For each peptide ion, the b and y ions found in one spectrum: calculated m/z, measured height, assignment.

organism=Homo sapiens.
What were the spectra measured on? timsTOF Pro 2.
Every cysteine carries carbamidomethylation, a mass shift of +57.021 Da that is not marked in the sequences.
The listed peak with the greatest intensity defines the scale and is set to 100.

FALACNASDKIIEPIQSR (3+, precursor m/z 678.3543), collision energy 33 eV
300.677 85 y5++
332.197 32 b3
390.210 22 y3
503.294 24 y4
539.753 38 b10++
542.330 38 y9++
563.265 21 b5
600.346 89 y5
678.878 34 y12++
717.358 8 b13++
729.389 100 y6
735.899 55 y13++
748.345 42 b7
815.914 61 y14++
835.377 38 b8
842.473 33 y7
851.433 10 y15++
907.975 26 y16++
943.494 26 y17++
950.404 20 b9
955.557 62 y8
1078.499 40 b10
1083.652 33 y9
1191.583 8 b11
1198.679 8 y10
1285.711 18 y11
1356.748 16 y12

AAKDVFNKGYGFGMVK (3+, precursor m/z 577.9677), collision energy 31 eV
246.181 27 y2
271.176 34 b3
434.243 41 y4
485.272 44 b5
547.785 10 b10++
581.312 68 y5
624.316 66 y11++
632.340 63 b6
638.333 100 y6
678.341 43 b13++
731.363 39 y13++
746.383 10 b7
801.396 26 y7
858.418 70 y8
874.478 21 b8
986.513 53 y9
1100.556 11 y10
1247.624 47 y11
1346.693 23 y12

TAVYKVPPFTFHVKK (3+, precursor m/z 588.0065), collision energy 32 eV
256.171 15 y4++
272.160 100 b3
275.208 28 y2
380.229 32 y6++
435.224 13 b4
453.763 97 y7++
502.290 72 y8++
511.335 35 y4
550.816 97 y9++
658.404 32 y5
662.387 81 b6
664.398 77 y11++
694.872 88 b12++
759.440 13 b7
759.451 32 y6
808.453 35 b14++
906.520 72 y7
1003.561 72 b9
1003.572 40 y8
1100.625 73 y9
1199.693 64 y10

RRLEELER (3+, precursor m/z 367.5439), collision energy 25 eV
278.172 100 b4++
304.162 56 y2
342.693 84 b5++
417.246 53 y3
426.294 70 b3
472.762 78 y7++
546.288 86 y4
675.331 36 y5
684.379 36 b5
788.415 42 y6

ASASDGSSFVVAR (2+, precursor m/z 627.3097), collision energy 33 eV
246.156 38 y2
345.224 84 y3
444.293 41 y4
591.361 72 y5
678.393 100 y6
765.425 60 y7
822.447 77 y8
937.474 79 y9
1024.506 71 y10
1095.543 25 y11
1182.575 22 y12

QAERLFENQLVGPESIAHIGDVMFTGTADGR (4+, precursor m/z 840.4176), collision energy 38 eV
494.746 18 b8++
558.775 42 b9++
613.777 45 y12++
615.317 100 b10++
677.321 95 y7
824.390 18 y8
988.485 17 b8
1065.518 43 y21++
1116.543 17 b9
1268.137 18 b23++
1328.696 45 b11

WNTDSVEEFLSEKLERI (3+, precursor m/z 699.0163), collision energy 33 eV
288.203 13 y2
301.130 35 b2
417.246 100 y3
437.753 33 y7++
517.204 55 b4
530.330 21 y4
567.830 16 y9++
632.351 44 y10++
658.425 76 y5
696.872 27 y11++
746.406 13 y12++
789.922 12 y13++
847.436 94 y14++
874.499 59 y7
897.960 32 y15++
954.981 71 y16++
987.583 49 y8
1134.652 32 y9
1263.694 12 y10
1392.737 50 y11